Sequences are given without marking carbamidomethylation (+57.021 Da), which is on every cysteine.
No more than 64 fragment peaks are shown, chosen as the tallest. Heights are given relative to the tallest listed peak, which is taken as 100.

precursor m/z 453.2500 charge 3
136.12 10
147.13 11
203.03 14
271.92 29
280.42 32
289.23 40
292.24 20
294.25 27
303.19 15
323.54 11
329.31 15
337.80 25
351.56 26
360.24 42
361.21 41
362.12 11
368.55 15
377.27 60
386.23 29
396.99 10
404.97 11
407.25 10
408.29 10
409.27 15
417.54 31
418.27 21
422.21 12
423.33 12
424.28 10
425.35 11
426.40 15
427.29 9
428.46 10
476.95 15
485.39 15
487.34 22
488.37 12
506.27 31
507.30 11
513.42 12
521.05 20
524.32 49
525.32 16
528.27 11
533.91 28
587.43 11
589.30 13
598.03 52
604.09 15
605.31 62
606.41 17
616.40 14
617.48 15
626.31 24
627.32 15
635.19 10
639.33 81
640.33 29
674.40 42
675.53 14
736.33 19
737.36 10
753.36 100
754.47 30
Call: YKITVNDYTIK
Confidence: 0.99
Also possible: none found
Chemical formula: C63H100N14O19
Theoretical neutral mass: 1356.7289 Da
Share of listed intensity explained: 47%
Bond coverage: 8 of 10
Organism: Trypanosoma cruzi
Measured neutral mass: 1356.728 Da
Ion assignments: 147.13 y1 | 361.21 y3 | 524.32 y4 | 639.33 y5 | 753.36 y6 | 533.91 y9^2+ | 598.03 y10^2+ | 506.27 b4 | 605.31 b5 | 303.19 b5^2+ | 360.24 b6^2+ | 417.54 b7^2+ | 377.27 a3 or y6^2+ | 362.12 y3 13C | 525.32 y4 13C | 640.33 y5 13C | 754.47 y6 13C

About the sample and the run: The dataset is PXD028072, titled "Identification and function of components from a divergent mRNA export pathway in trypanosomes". In terms of species, the sample is from Trypanosoma cruzi Dm28c. Recorded for this sample: strain: Dm28c; genotype: wild type. Cleaved with trypsin. The data come from LTQ Orbitrap XL ETD. Fragment m/z values are accurate only to about 0.5.